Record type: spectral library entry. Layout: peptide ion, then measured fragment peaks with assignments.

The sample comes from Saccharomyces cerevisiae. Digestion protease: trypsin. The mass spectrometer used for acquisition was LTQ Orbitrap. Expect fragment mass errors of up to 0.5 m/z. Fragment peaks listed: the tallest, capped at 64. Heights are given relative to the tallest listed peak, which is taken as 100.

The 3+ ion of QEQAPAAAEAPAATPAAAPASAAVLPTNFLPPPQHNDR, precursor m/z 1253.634
440.32 <5%>  480.83 <3%> [y8(2+)]
511.30 <5%>  608.21 <4%> [b6-NH3]
679.31 <6%> [b7-NH3]  708.66 <5%>
749.86 <3%>  750.57 <4%>
766.76 <6%>  767.55 <3%>
786.40 <3%>  823.42 <4%> [y14(2+)]
863.64 <3%>  879.33 <3%> [b9-NH3]
896.35 <4%> [b9]  908.64 <3%> [y16(2+)]
949.50 <5%>  950.39 <8%> [b10-NH3]
960.51 <34%> [y8]  961.68 <11%> [y8+i]
967.42 <12%> [b10]  968.62 <3%> [b10+i]
1071.64 <11%> [y20(2+)]  1072.42 <7%>
1073.69 <3%> [y9]  1096.08 <3%>
1101.93 <22%> [y34(3+)]  1107.31 <8%> [y21(2+)]
1182.57 <3%>  1200.44 <9%>
1201.22 <4%>  1206.61 <4%> [b13]
1217.81 <3%>  1218.46 <4%>
1225.35 <3%>  1226.59 <26%> [y24(2+)]
1227.24 <23%>  1235.66 <23%>
1236.67 <10%>  1277.43 <10%> [y25(2+)]
1289.65 <3%> [b14-H2O]  1307.38 <3%>
1313.01 <8%> [y26(2+)]  1348.29 <3%> [y27(2+)]
1388.00 <6%>  1388.75 <3%>
1396.74 <78%> [y28(2+)]  1397.39 <100%>
1423.87 <3%>  1432.38 <33%> [y29(2+)]
1433.00 <21%>  1486.69 <4%>
1487.57 <7%>  1488.44 <6%>
1496.59 <9%> [y30(2+)]  1497.27 <29%>
1532.58 <54%> [y13 or y31(2+)]  1533.70 <7%>
1568.16 <13%> [y32(2+)]  1645.94 <5%> [y14]
1651.75 <33%> [y34(2+)]  1652.54 <46%>
1687.51 <6%> [y35(2+)]  1688.33 <3%>
Assignment confidence: 99%